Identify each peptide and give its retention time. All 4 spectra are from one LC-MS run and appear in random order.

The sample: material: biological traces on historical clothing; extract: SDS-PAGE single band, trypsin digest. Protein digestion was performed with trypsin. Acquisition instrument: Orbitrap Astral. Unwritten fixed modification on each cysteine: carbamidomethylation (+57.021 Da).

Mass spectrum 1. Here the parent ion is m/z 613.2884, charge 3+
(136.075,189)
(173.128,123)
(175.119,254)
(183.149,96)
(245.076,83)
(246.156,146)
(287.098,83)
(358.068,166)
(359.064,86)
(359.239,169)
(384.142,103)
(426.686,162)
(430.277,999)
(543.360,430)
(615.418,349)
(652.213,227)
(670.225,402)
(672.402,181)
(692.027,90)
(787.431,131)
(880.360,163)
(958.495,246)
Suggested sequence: EDCHGAPLGNDEIALAR (99%)
Explained peaks: 175.119 [y1], 245.076 [b2], 246.156 [y2], 287.098 [internal GND], 359.239 [y3], 384.142 [b7++], 430.277 [y4], 543.360 [y5], 652.213 [b6-H2O], 670.225 [b6], 672.402 [y6], 787.431 [y7], 880.360 [b8], 958.495 [y9]
tR = 21.7 min

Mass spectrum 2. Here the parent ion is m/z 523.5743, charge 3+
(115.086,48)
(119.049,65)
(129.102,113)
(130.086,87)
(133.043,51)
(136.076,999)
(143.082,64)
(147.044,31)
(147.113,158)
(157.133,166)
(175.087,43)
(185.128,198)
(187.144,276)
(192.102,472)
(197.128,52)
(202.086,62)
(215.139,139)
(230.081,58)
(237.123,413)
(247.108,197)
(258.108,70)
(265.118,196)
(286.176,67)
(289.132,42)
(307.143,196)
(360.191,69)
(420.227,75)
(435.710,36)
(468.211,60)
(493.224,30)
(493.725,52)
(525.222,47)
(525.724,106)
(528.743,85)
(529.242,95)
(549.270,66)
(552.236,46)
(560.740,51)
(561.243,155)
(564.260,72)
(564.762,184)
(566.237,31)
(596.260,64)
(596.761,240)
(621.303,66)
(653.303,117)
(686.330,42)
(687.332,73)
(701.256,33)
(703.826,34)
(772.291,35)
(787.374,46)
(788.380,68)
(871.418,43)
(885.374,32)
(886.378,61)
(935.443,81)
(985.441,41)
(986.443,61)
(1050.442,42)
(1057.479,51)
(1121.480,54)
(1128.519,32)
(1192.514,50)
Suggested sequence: YTLAADM[+15.9949]THEICK (99%)
Explained peaks: 115.086 [internal AA-CO], 129.102 [y1-H2O], 130.086 [y1-NH3], 133.043 [imm C(cam)], 136.076 [imm Y], 143.082 [internal AA], 147.113 [y1], 157.133 [internal LA-CO], 185.128 [internal LA], 187.144 [internal TL-CO], 197.128 [internal TL-H2O], 215.139 [internal TL], 237.123 [a2], 247.108 [b2-H2O], 258.108 [internal AAD], 265.118 [b2], 286.176 [internal TLA], 289.132 [y2-H2O], 307.143 [y2], 360.191 [b3-H2O], 420.227 [y3], 493.224 [y8-CH4SO++], 525.222 [y8++], 528.743 [y9-CH4SO++], 529.242 [y9-CH4SO++ isotope], 549.270 [y4], 560.740 [y9++], 564.260 [y10-CH4SO++], 566.237 [b10-H2O++], 596.260 [y10++], 686.330 [y5], 787.374 [y6], 985.441 [y8-CH4SO]
tR = 16.8 min

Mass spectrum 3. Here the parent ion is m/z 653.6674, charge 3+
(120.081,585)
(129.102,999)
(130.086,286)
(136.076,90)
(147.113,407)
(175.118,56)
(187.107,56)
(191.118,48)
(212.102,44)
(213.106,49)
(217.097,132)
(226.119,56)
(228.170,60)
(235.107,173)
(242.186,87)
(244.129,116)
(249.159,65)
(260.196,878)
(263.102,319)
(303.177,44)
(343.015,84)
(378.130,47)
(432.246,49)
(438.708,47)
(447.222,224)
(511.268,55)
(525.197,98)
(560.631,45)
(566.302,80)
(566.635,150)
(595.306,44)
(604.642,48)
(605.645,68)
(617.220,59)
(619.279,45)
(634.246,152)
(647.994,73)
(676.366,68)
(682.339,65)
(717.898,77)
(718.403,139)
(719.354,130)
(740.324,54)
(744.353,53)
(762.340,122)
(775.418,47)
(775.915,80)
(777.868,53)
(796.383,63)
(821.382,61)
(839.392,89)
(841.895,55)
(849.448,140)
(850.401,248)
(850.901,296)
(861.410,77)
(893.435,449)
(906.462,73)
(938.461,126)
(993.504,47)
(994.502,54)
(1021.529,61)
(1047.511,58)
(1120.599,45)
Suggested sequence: FDFDKSVVKPNSYGDIK (99%)
Explained peaks: 120.081 [imm F], 129.102 [y1-H2O], 130.086 [y1-NH3], 136.076 [imm Y], 147.113 [y1], 187.107 [internal SV], 212.102 [internal PN], 228.170 [internal VK], 235.107 [a2], 242.186 [y2-H2O], 244.129 [internal DK], 260.196 [y2], 263.102 [b2], 378.130 [internal DFD], 432.246 [y4], 438.708 [y8-NH3++], 447.222 [y8++], 511.268 [y9++], 525.197 [b4], 566.302 [y15+++], 566.635 [y15+++ isotope], 595.306 [y5], 604.642 [y16+++], 634.246 [internal PNSYGD], 647.994 [precursor-NH3+++], 682.339 [y6], 717.898 [y13++], 740.324 [b6], 775.418 [y14++], 775.915 [y14++ isotope], 796.383 [y7], 821.382 [b7-H2O], 839.392 [b7], 841.895 [b15-NH3++], 850.401 [b15++], 850.901 [b15++ isotope], 893.435 [y8], 906.462 [y16++], 938.461 [b8], 1021.529 [y9], 1120.599 [y10]
tR = 22.6 min

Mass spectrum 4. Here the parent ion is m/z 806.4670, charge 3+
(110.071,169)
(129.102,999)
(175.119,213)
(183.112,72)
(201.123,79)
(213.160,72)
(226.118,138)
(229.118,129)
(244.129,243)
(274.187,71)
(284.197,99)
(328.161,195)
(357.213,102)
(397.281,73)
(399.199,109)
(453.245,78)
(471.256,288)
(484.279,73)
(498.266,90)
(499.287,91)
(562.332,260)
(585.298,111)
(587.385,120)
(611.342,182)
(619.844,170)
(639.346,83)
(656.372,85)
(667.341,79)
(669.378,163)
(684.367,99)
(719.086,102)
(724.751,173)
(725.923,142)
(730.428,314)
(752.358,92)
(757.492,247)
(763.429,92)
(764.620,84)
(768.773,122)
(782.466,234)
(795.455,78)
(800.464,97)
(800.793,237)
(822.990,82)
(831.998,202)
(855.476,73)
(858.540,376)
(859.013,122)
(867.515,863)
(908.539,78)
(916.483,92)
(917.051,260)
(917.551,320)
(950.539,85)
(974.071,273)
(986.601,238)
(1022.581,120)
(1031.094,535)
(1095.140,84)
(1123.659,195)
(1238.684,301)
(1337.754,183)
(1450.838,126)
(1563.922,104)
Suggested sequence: LDKNNVAVLLVDHQTGLLSLVR (99%)
Explained peaks: 110.071 [imm H], 175.119 [y1], 201.123 [a2], 213.160 [internal VL], 229.118 [b2], 244.129 [internal DK], 274.187 [y2], 284.197 [internal AVL], 328.161 [internal NNV], 357.213 [b3], 397.281 [internal AVLL], 399.199 [internal NNVA], 453.245 [b4-H2O], 471.256 [b4], 484.279 [b9++], 562.332 [y10++], 585.298 [b5], 587.385 [y5], 619.844 [y11++], 656.372 [a6], 667.341 [b6-NH3], 669.378 [y12++], 684.367 [b6], 725.923 [y13++], 730.428 [y20+++], 757.492 [y7], 768.773 [y21+++], 782.466 [y14++], 800.464 [precursor-H2O+++], 800.793 [precursor-NH3+++], 822.990 [y15-H2O++], 831.998 [y15++], 858.540 [y8], 867.515 [y16++], 908.539 [y17-NH3++], 917.051 [y17++], 917.551 [y17++ isotope], 950.539 [b9-NH3], 974.071 [y18++], 986.601 [y9], 1022.581 [y19-NH3++], 1031.094 [y19++], 1095.140 [y20++], 1123.659 [y10], 1238.684 [y11], 1337.754 [y12], 1450.838 [y13], 1563.922 [y14]
tR = 31.3 min